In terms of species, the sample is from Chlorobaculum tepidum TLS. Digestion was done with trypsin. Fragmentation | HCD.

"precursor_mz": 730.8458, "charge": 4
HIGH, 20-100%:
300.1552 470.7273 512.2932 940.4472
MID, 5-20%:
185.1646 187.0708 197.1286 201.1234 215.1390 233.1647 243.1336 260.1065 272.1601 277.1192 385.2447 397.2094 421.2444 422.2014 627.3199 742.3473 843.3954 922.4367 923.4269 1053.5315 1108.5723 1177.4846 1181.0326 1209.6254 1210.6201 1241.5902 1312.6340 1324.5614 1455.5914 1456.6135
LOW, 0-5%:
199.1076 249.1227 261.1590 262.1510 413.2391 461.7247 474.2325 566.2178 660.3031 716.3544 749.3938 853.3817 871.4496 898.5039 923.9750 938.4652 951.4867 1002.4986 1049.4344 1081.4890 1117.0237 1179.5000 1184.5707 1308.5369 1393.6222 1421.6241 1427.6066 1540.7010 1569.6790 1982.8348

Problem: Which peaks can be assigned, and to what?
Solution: 187.0708: int(GE), 199.1076: int(PT), 201.1234: int(LS), 215.1390: int(EL-28), 233.1647: int(LF-28), 243.1336: int(EL), 249.1227: int(FE-28), 260.1065: int(MAG), 261.1590: int(LF), 262.1510: y2, 272.1601: a3, 277.1192: int(FE), 300.1552: b3, 385.2447: a4, 413.2391: b4, 422.2014: y7(2+), 461.7247: y8-18(2+), 470.7273: y8(2+), 474.2325: int(TDRT), 512.2932: y4, 566.2178: int(PTDDH), 627.3199: y5, 742.3473: y6, 843.3954: y7, 922.4367: y8-18, 923.4269: y8-17, 940.4472: y8, 1053.5315: y9, 1181.0326: y20(2+), 1184.5707: y10, 1241.5902: y11, 1312.6340: y12

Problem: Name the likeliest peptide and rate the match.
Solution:
- LGELFEETDRTWMAGMLPTDDHLSR	very strong

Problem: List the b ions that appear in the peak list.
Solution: b3 and b4.

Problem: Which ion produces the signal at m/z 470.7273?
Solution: The annotation at m/z 470.7273 is y8(2+), which stands for the last 8 residues (PTDDHLSR), charge 2+.

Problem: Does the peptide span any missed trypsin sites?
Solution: Yes, 1: after R10.

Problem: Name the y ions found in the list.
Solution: y2, y4, y5, y6, y7, y8, y9, y10, y11, y12 and y20.